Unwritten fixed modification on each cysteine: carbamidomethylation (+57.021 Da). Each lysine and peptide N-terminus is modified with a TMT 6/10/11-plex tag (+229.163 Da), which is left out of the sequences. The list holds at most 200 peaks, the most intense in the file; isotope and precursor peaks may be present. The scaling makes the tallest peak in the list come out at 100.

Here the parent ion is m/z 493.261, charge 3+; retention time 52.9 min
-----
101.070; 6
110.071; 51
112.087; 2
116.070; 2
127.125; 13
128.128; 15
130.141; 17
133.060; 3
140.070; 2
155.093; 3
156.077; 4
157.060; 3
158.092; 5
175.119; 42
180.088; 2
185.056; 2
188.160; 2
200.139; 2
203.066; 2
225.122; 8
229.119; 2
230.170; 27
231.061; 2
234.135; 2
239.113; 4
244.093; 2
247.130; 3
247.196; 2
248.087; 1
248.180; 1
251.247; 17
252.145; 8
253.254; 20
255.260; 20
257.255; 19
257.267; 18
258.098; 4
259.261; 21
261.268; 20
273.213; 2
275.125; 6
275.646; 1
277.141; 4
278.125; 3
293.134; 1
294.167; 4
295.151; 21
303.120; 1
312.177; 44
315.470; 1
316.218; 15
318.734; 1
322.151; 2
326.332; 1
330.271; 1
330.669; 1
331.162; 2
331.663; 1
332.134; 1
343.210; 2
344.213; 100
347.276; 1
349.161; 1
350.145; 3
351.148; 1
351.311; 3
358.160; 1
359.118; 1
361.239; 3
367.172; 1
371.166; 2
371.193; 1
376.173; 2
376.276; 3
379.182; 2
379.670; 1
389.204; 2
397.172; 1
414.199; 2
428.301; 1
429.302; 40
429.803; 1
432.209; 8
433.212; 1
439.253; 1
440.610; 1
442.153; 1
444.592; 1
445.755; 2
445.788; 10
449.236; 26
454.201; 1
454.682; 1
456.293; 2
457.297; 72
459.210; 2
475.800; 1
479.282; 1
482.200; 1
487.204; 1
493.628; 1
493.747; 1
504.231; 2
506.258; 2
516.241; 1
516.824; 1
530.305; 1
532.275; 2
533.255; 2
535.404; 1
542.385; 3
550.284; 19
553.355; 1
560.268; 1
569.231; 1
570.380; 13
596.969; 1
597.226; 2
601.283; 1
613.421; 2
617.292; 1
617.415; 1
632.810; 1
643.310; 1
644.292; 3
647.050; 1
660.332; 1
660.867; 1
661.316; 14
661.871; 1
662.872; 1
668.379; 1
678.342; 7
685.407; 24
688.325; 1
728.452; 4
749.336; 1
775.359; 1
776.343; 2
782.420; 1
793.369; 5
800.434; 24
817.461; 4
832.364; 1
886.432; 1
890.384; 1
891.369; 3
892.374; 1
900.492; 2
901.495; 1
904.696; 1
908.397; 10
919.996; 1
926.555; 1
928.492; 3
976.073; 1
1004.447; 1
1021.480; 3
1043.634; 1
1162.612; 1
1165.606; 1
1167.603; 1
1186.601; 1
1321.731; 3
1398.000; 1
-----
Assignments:
* 101.07 = imm Q
* 110.07 = imm H
* 112.09 = imm R-NH3
* 127.13 = reporter ion
* 128.13 = reporter ion
* 130.14 = reporter ion
* 158.09 = y1-NH3
* 175.12 = y1
* 203.07 = DD-CO internal
* 225.12 = y3++
* 229.12 = LD internal
* 230.17 = whole tag
* 231.06 = DD internal
* 239.11 = TH internal
* 244.09 = DQ internal
* 247.13 = HH-CO internal
* 275.13 = HH internal
* 275.65 = y4++
* 294.17 = y2-H2O
* 295.15 = y2-NH3
* 312.18 = y2
* 316.22 = a1
* 330.67 = y5-H2O++
* 331.16 = y5-NH3++
* 331.66 = y5-NH3++ isotope
* 344.21 = b1
* 349.16 = QTH-H2O internal
* 358.16 = THH-H2O internal
* 359.12 = DDQ internal
* 367.17 = QTH internal
* 376.17 = THH internal
* 429.30 = a2
* 432.21 = y3-NH3
* 433.21 = y3-NH3 isotope
* 449.24 = y3
* 457.30 = b2
* 482.20 = DQTH internal
* 504.23 = QTHH internal
* 532.28 = y4-H2O
* 533.26 = y4-NH3
* 542.39 = a3
* 550.28 = y4
* 553.36 = b3-NH3
* 570.38 = b3
* 660.33 = y5-H2O
* 661.32 = y5-NH3
* 668.38 = b4-NH3
* 678.34 = y5
* 685.41 = b4
* 775.36 = y6-H2O
* 776.34 = y6-NH3
* 782.42 = b5-H2O
* 793.37 = y6
* 800.43 = b5
* 890.38 = y7-H2O
* 891.37 = y7-NH3
* 892.37 = y7-NH3 isotope
* 900.49 = a6
* 901.50 = a6 isotope
* 908.40 = y7
* 928.49 = b6
* 1004.45 = y8-NH3
* 1021.48 = y8
Likeliest peptide: NILDDQTHHR
Assignment confidence: 0.99
Modifications: only the fixed ones | Calculated mass: 1476.7636 Da | Intensity explained: 71% | Source protein: p24 family protein gamma-3 (MGAL_10B030696, A0A8B6HII2) | Residues: 14-23 | Taxon: Mytilus galloprovincialis | Residues the ladder does not order: none

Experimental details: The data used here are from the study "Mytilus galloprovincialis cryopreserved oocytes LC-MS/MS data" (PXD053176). The origin of the sample is Mytilus galloprovincialis. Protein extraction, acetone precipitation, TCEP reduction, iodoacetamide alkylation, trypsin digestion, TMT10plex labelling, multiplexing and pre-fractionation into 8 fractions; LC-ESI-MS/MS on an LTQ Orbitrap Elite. Conditions of this sample: material: oocytes; multiplexed conditions: seawater control, DMSO 1.5 M, ethylene glycol 1.5 M, each cryoprotectant with flash freezing or monitored slow freezing; fraction: 3. Proteolysis was carried out with trypsin. The mass spectrometer used for acquisition was LTQ Orbitrap Elite.